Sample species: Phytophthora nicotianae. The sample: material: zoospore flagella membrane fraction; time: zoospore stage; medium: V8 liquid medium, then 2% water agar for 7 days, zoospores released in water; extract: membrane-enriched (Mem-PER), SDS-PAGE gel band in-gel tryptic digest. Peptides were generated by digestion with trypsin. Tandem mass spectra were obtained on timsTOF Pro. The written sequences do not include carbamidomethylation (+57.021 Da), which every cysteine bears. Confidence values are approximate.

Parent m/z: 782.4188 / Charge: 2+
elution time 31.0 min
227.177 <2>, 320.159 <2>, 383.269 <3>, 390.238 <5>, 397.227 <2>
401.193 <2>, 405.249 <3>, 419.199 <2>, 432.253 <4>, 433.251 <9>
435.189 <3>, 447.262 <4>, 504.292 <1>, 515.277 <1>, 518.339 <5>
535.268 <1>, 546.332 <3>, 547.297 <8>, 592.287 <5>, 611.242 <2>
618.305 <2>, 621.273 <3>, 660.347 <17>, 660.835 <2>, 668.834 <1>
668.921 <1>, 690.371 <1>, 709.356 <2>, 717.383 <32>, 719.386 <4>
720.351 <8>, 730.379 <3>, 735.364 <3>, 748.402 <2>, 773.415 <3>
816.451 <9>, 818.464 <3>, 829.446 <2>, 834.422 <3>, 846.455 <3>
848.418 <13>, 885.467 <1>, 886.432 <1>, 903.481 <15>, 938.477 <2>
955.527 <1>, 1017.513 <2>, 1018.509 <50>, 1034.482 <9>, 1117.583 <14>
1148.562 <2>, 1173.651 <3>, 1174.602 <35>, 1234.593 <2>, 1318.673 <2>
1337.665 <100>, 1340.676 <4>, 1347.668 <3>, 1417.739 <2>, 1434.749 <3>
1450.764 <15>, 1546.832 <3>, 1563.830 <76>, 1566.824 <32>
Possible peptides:
1. ILYGVDSVGLDGEVK, probability 0.99
Modified residues: none
Elemental formula: C70H114N16O24
Precursor mass error: +2.5 ppm
Cleavages seen: 11 of 14
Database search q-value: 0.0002
Source protein: EamA domain-containing protein (L914_00274, W2JVW3)
Residues: 27-41
Observed mass: 1562.823 Da
Explained peaks:
227.177 <2> (b2), 320.159 <2> (none), 383.269 <3> (none), 390.238 <5> (b3), 397.227 <2> (none)
401.193 <2> (none), 405.249 <3> (none), 419.199 <2> (none), 432.253 <4> (y4), 433.251 <9> (none)
435.189 <3> (int. YGVD), 447.262 <4> (b4), 504.292 <1> (none), 515.277 <1> (none), 518.339 <5> (a5)
535.268 <1> (none), 546.332 <3> (b5), 547.297 <8> (none), 592.287 <5> (none), 611.242 <2> (none)
618.305 <2> (none), 621.273 <3> (none), 660.347 <17> (none), 660.835 <2> (none), 668.834 <1> (none)
668.921 <1> (none), 690.371 <1> (none), 709.356 <2> (none), 717.383 <32> (y7), 719.386 <4> (none)
720.351 <8> (none), 730.379 <3> (b7-H2O), 735.364 <3> (none), 748.402 <2> (b7), 773.415 <3> (p-H2O++)
816.451 <9> (y8), 818.464 <3> (none), 829.446 <2> (b8-H2O), 834.422 <3> (none), 846.455 <3> (none)
848.418 <13> (none), 885.467 <1> (y9-H2O), 886.432 <1> (none), 903.481 <15> (y9), 938.477 <2> (none)
955.527 <1> (none), 1017.513 <2> (none), 1018.509 <50> (y10), 1034.482 <9> (none), 1117.583 <14> (y11)
1148.562 <2> (none), 1173.651 <3> (none), 1174.602 <35> (y12), 1234.593 <2> (none), 1318.673 <2> (b13)
1337.665 <100> (y13), 1340.676 <4> (none), 1347.668 <3> (none), 1417.739 <2> (b14), 1434.749 <3> (none)
1450.764 <15> (y14), 1546.832 <3> (none), 1563.830 <76> (p), 1566.824 <32> (none)
Probable co-eluting peptide: MSLSLWQQGTCVR, 2+, precursor 783.38. Ions: 419.199 [b4]; 535.268 [y4]; 592.287 [y5]; 720.351 [y6]